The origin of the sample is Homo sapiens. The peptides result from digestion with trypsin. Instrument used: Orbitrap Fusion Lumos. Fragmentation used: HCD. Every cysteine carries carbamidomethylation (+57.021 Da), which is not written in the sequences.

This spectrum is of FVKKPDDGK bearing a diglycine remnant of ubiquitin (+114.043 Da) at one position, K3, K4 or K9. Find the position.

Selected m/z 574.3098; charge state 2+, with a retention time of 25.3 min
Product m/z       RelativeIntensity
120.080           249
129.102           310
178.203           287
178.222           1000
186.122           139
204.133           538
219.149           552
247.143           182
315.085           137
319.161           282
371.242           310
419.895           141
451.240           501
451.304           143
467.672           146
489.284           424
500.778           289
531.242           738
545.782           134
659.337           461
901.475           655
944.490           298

The modification must be on K3, not on K4, to fit b3 at 489.284 and y6 at 659.337. Supporting ion data: y2 at 204.133, y5 at 531.242 and y6 at 659.337. Fit: K3, not K9. The position is K3, as in FVK(gg)KPDDGK.

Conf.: 99%
Peak labels: 204.133 [y2 +GK]; 319.161 [y3 +D]; 531.242 [y5 +PD]; 659.337 [y6 +K]; 901.475 [y7 +K(gg)]; 451.240 [y7^2]; 500.778 [y8^2 +V]; 247.143 [b2 +FV]; 489.284 [b3 +K(gg)]; 944.490 [b7]; 129.102 [y1-H2O]; 186.122 [y2-H2O]; 219.149 [a2]; 371.242 [internal-K(gg)K]; 120.080 [F immonium]